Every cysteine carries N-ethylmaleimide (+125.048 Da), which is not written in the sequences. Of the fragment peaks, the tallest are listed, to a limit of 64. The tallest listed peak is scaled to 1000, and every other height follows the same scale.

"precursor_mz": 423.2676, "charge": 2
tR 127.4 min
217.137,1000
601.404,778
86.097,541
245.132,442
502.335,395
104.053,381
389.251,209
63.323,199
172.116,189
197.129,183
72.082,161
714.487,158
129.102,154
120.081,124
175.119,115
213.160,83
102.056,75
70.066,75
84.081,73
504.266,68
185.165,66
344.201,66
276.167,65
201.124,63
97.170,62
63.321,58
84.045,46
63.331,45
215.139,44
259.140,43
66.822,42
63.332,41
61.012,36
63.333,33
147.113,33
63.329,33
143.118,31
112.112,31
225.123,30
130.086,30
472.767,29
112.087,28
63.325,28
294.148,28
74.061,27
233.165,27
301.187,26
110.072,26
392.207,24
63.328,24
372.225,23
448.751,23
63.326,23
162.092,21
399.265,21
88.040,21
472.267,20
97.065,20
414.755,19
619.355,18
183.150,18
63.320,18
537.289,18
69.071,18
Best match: MLVLLTR (0.99)
Chemical formula: C38H72N10O9S; Mass error: +0.2 ppm; Explained intensity: 70%; Bond coverage: 6 of 6; Residues whose order the peaks leave open: none
Fragment assignments: 72.082 imm V, 74.061 imm T, 86.097 imm L/I, 104.053 imm M, 112.087 imm R-NH3, 175.119 y1, 185.165 internal LV-CO, 197.129 internal LT-H2O, 213.160 internal LV, 215.139 internal LT, 217.137 a2, 245.132 b2, 259.140 y2-NH3, 276.167 y2, 344.201 b3, 372.225 y3-NH3, 389.251 y3, 414.755 parent-NH3++, 502.335 y4, 601.404 y5, 714.487 y6

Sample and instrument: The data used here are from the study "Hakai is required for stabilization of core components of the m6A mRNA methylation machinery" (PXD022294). Taxonomy: Drosophila melanogaster. Sample conditions: strain: S2R+; material: cells; genotype: control knockdown (lacZ dsRNA). Digestion protease: trypsin. Fragmentation was carried out by HCD, with Q Exactive Plus as the instrument.